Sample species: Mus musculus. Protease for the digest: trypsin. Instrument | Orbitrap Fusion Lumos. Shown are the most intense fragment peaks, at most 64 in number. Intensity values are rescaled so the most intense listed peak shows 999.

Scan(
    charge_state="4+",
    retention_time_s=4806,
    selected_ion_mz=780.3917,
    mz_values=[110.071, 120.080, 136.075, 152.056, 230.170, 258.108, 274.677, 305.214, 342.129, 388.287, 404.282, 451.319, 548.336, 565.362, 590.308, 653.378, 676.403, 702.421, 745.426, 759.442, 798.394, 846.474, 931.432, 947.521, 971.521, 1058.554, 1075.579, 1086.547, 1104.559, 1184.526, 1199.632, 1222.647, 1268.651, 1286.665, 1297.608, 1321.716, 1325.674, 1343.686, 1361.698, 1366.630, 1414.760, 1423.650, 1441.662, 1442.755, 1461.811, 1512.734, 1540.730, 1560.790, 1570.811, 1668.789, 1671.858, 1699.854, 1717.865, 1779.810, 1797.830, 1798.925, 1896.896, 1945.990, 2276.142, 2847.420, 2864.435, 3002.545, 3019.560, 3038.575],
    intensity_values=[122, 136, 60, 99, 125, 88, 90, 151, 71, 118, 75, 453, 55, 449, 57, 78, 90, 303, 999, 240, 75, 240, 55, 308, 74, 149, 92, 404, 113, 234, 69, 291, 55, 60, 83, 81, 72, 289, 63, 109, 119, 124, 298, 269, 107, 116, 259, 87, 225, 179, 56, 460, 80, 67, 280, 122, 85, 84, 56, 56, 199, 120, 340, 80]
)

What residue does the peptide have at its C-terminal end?
K, that is, lysine.

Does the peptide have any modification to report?
Yes; a TMTpro tag on the N-terminus, phosphorylation on S4 and a TMTpro tag on K22.

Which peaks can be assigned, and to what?
imm(H) at 110.07 | imm(F) at 120.08 | internal QE at 258.11 | b2²⁺ at 274.68 | cleaved tag at 305.21 | internal PED at 342.13 | y1 at 451.32 | y2-NH3 at 548.34 | y2 at 565.36 | b3 at 676.40 | y3 at 702.42 | b4-H3PO4 at 745.43 | y4 at 759.44 | y5 at 846.47 | y6 at 947.52 | b6-H3PO4 at 971.52 | y7-NH3 at 1058.55 | y7 at 1075.58 | b7-H3PO4 at 1086.55 | b7 at 1184.53 | b8-H3PO4 at 1199.63 | y8 at 1222.65 | b9-H3PO4 at 1286.67 | b8 at 1297.61 | y9 at 1321.72 | b10-H3PO4 at 1343.69 | b9-H2O at 1366.63 | b10-H2O at 1423.65 | b10 at 1441.66 | b11-H3PO4 at 1442.76 | a11 at 1512.73 | b11 at 1540.73 | b12-H3PO4 at 1570.81 | b12 at 1668.79 | b13-H3PO4 at 1699.85 | y13-NH3 at 1717.87 | b13-H2O at 1779.81 | b13 at 1797.83 | b14-H3PO4 at 1798.93 | b14 at 1896.90 | b15-H3PO4 at 1945.99 | y18 at 2276.14

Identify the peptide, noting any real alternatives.
(+304.21)-RSQS(+79.97)PEDLSGVQEVFQTSGHNK(+304.21), probability 0.99

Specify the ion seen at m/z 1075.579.
For m/z 1075.579, the assignment is y7: the last 7 residues (QTSGHNK), charge 1+.

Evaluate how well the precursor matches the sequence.
The m/z calculates to 780.3917, so the error is 0.0 ppm.